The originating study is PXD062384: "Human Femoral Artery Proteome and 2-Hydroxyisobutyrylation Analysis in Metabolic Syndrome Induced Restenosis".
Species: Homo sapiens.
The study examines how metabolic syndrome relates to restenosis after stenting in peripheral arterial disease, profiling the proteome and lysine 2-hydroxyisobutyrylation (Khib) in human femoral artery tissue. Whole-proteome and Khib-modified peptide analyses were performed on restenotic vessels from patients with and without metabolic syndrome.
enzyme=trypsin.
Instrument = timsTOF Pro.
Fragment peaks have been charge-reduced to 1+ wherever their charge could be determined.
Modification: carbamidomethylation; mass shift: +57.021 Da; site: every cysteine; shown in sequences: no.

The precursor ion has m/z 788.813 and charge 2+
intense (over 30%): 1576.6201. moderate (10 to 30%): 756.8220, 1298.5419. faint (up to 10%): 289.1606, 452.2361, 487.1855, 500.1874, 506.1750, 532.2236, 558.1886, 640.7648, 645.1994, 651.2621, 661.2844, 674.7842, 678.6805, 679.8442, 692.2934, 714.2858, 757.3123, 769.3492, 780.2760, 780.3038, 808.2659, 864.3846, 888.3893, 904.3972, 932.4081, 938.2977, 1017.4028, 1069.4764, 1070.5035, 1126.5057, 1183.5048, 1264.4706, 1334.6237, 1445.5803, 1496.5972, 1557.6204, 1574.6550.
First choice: MM[Oxidation]N[Deamidated]GGHYTYSENR
How sure: medium, 80%
Other candidates: M[Oxidation]MN[Deamidated]GGHYTYSENR, very low, 20%
Same sequence; the site is what is uncertain.
From protein: Parkinson disease protein 7 (PARK7, Q99497) | Position in protein: 133-145
Ion assignments (first sequence): 289.1606 y2, 769.3492 y6, 932.4081 y7, 1069.4764 y8, 1126.5057 y9, 1183.5048 y10, 1298.5419 y11, 1445.5803 y12, 645.1994 b6, 808.2659 b7, 651.2621 y5-NH3, 640.7648 y11-H2O 2+, 714.2858 y12-H2O 2+, 780.2760 a7, 780.3038 parent-NH3 2+, 1576.6201 parent